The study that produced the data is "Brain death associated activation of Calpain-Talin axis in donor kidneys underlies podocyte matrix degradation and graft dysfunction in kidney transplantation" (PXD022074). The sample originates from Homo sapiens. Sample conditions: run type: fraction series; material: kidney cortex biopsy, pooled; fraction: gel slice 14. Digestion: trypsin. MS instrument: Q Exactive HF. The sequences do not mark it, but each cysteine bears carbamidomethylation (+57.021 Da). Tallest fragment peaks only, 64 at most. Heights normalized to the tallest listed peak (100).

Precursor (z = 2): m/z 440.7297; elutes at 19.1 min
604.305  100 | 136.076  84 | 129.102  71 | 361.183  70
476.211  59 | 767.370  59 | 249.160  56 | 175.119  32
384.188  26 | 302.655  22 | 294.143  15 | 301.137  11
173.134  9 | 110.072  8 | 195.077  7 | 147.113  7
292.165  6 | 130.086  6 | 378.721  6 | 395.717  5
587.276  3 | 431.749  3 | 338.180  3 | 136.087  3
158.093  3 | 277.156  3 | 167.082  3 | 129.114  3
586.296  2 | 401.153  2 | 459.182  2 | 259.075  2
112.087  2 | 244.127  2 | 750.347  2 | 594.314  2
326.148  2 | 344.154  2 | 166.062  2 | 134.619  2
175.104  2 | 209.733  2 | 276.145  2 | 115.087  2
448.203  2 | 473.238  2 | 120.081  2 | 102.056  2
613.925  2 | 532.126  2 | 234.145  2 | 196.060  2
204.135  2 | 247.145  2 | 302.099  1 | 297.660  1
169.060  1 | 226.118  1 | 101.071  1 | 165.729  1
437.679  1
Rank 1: IYKDGER (99%)
Chemical formula: C38H61N11O13
Calculated monoisotopic mass: 879.4450 Da
Error: -0.2 ppm
Matched intensity: 75%
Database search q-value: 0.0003
Residues whose order the peaks leave open: G5-E6
Peaks accounted for: imm. E = 102.056, imm. R-NH3 = 112.087, imm. R = 129.114, imm. Y = 136.076, y1-NH3 = 158.093, y1 = 175.119, KD internal = 244.127, a2 = 249.160, b2 = 277.156, YK internal = 292.165, y5-NH3(2+) = 294.143, DGE internal = 302.099, y5(2+) = 302.655, y3-NH3 = 344.154, y3 = 361.183, y6(2+) = 384.188, y4-NH3 = 459.182, y4 = 476.211, y5-H2O = 586.296, y5-NH3 = 587.276, y5 = 604.305, y6-NH3 = 750.347, y6 = 767.370